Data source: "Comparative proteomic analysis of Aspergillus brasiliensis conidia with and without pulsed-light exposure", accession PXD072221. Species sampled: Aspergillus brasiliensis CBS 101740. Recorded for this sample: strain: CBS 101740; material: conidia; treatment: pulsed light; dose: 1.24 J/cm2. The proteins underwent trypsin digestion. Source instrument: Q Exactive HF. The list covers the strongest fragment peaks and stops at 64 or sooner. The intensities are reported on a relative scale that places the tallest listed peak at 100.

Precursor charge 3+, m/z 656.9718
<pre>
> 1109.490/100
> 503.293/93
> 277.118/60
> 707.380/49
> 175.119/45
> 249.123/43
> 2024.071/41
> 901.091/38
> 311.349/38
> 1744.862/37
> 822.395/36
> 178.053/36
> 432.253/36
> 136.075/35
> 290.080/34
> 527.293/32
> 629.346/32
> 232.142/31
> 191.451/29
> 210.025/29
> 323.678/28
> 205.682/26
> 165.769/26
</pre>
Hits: {"FEAPAATTAGDDDGFATVGR": 0.90}
Monoisotopic mass: 1967.8861 Da
Explained intensity: 52%
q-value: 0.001
Protein's organism: Aspergillus brasiliensis
Order not fixed by the main ion series: F1-E2, A3-A9, G10-D12, G14-F15, T17-V18
Interpreted peaks: y1 (175.119) | y2 (232.142) | y4 (432.253) | y5 (503.293) | y7 (707.380) | y8 (822.395) | y11 (1109.490) | b2 (277.118) | a2 (249.123)